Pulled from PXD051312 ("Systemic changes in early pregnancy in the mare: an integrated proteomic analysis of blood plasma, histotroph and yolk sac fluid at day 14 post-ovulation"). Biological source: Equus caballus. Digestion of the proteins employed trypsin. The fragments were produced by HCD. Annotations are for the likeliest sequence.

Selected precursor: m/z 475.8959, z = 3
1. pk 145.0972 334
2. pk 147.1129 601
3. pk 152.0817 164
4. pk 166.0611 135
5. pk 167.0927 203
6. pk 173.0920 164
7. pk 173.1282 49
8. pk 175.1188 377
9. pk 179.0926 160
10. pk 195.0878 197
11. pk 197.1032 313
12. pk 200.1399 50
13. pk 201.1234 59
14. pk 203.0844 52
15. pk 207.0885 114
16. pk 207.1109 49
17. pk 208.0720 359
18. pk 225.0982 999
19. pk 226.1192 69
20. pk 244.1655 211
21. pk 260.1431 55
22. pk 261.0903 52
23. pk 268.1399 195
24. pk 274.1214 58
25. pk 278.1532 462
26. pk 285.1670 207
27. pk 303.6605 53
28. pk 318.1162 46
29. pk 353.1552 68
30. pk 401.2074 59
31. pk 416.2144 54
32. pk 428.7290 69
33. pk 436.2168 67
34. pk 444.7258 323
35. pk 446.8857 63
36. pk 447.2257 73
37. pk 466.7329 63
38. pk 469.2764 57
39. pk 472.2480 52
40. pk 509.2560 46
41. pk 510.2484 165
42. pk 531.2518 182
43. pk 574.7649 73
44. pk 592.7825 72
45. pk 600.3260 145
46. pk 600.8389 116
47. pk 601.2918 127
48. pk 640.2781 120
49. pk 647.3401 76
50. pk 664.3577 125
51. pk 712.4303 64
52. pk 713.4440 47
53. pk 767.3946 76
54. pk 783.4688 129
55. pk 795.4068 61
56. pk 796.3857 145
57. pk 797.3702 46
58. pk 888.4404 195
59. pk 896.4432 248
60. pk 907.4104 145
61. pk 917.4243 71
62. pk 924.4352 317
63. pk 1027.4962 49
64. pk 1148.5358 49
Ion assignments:
147.11: y1
278.15: y2
917.42: y8
601.29: y10++
446.89: y11+++
225.10: b2
353.16: b3
509.26: b4
303.66: b5++
416.21: b7++
888.44: b8
444.73: b8++
510.25: b9++
1148.54: b10
574.76: b10++
640.28: b11++
260.14: y2-H2O
592.78: y10-NH3++
207.09: b2-H2O
436.22: b8-NH3++
197.10: a2
226.12: PQ internal
261.09: ME internal
285.17: QR internal
Putative peptide: SHQRPPQGMEMK, very strong, 99%
Modified residues: none | Elemental formula: C58H96N20O18S2 | Share of listed intensity explained: 46% | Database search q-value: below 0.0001